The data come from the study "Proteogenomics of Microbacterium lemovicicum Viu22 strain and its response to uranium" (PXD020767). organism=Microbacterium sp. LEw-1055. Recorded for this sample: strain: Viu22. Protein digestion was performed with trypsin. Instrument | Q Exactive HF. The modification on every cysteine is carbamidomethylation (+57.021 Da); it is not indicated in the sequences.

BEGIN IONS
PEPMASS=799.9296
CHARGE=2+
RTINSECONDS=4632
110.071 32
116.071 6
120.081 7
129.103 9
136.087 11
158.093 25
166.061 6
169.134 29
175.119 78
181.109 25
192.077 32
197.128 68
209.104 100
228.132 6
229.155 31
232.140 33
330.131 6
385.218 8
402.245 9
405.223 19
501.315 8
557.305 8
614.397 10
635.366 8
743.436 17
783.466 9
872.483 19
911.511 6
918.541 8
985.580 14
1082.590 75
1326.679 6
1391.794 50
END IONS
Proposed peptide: VDDAGRLEEIVAGVR
Assignment confidence: high, 99%
Molecular formula: C67H115N21O24
Error: +1.4 ppm
Bonds covered: 7 of 14
Peak assignments: 158.093 = y1-17 | 175.119 = y1 | 228.132 = VAG internal | 330.131 = b3 | 385.218 = y4-17 | 402.245 = y4 | 501.315 = y5 | 614.397 = y6 | 635.366 = y12^2+ | 743.436 = y7 | 872.483 = y8
Probably mixed in: AHPVIPSDLLPLDGR, 2+, precursor 800.45. Ions: 209.104 = b2 | 232.140 = y2 | 405.223 = b4 | 557.305 = y5 | 783.466 = y7 | 1082.590 = y10 | 1391.794 = y13